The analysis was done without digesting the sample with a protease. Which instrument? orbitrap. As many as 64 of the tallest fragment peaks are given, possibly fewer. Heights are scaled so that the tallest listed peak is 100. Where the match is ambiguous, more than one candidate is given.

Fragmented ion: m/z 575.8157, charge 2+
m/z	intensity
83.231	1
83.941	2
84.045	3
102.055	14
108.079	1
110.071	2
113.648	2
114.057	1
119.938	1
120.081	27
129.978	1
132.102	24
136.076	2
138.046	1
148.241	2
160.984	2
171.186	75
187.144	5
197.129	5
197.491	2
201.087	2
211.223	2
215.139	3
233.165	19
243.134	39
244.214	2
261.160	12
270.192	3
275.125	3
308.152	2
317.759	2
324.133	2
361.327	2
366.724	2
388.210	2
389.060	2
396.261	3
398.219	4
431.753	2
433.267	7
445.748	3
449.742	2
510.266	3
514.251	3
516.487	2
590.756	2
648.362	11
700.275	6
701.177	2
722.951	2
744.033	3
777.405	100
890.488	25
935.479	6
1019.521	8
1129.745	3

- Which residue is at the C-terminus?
  The residue is leucine or isoleucine (L/I).

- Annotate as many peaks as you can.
  y1: 132.102
b2: 261.160
b3: 398.219
b5: 648.362
b6: 777.405
b7: 890.488
b7^2+: 445.748
b8^2+: 510.266
y2-18: 243.134
a2: 233.165
int(HH): 275.125
int(LHH): 388.210
imm E-18: 84.045
imm E: 102.055
imm H: 110.071
imm F: 120.081

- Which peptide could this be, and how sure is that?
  {"FLHHLEIEL": "very strong, 99%"}

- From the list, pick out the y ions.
  y1.

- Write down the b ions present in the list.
  b2, b3, b5, b6, b7 and b8.

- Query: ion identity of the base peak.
  For m/z 777.405, the assignment is b6: the first 6 residues (FLHHLE), charge 1+.